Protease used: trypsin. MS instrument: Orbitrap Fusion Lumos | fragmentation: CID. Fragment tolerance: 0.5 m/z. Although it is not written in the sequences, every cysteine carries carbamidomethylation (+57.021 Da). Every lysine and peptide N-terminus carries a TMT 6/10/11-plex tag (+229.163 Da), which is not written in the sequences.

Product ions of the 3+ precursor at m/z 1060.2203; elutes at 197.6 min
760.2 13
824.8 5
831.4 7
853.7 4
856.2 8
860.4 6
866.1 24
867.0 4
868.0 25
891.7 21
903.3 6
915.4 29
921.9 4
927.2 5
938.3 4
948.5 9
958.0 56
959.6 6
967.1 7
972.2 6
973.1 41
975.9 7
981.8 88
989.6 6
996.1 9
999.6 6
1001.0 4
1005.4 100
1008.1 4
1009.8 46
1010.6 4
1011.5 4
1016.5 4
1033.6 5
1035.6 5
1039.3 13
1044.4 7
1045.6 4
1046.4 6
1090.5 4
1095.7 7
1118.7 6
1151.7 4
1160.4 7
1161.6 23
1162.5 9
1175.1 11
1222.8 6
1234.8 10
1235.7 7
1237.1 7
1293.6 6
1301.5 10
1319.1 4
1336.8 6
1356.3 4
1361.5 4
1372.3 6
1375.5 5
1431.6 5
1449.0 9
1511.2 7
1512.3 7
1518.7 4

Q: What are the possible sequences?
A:
1. ICEVEEGDKPDVDKAVEAAQAAF (confidence 99%)

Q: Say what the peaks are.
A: y10 1234.8, y12 1449.0, y15^2 1009.8, y17^2 1095.7, y18^2 1160.4, b6 989.6, b8 1161.6, b9^2 760.2, b11^2 866.1, b13^2 973.1, b17^2 1301.5, b17^3 868.0, b18^2 1336.8, b18^3 891.7, b19^2 1372.3, b20^3 958.0, b21^3 981.8, b22^3 1005.4, b19^3 or b12^2 915.4, b8+i 1162.5, y10+i 1235.7